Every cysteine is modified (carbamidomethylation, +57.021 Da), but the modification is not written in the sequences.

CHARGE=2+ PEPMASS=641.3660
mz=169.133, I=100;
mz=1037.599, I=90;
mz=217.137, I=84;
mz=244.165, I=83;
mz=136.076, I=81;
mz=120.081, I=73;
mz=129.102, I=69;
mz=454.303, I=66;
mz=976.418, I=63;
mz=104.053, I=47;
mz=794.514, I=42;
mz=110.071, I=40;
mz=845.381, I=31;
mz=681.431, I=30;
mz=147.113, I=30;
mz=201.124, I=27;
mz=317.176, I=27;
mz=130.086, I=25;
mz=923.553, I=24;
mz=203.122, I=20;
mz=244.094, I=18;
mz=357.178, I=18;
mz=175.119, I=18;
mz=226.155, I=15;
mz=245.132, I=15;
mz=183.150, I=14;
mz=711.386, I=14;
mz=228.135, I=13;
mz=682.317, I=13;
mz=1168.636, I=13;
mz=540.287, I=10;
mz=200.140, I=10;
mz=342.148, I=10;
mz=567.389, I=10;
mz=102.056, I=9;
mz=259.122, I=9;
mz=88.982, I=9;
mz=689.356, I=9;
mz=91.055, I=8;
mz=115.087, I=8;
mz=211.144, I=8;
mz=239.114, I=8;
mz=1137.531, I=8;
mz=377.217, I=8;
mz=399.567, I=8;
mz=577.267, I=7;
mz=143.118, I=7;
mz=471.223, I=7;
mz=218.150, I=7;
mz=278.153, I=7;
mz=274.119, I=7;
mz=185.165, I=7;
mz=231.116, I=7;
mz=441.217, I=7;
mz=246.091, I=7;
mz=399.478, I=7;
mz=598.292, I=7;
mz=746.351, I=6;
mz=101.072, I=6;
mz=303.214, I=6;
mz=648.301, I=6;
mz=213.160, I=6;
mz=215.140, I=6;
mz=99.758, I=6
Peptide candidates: {"IMNELNLPLPK": "confident, 99%"}
PTMs: none
Theoretical neutral mass: 1280.7162 Da
Backbone bonds with an ion: 9 of 10
Residues whose order the peaks leave open: P8-L9
Peak assignments: y9 at 1037.599, a2 at 217.137, y2 at 244.165, y1-H2O at 129.102, y4 at 454.303, imm M at 104.053, y7 at 794.514, y6 at 681.431, y1 at 147.113, y1-NH3 at 130.086, y8 at 923.553, internal NEL at 357.178, y2-H2O at 226.155, b2 at 245.132, y10 at 1168.636, b3-NH3 at 342.148, y5 at 567.389, imm E at 102.056, internal NELN at 471.223

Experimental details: Origin (species): Schistosoma mansoni. Recorded for this sample: material: esophageal fragment; time: adult, 45 days after mouse infection. Proteolytic enzyme: trypsin.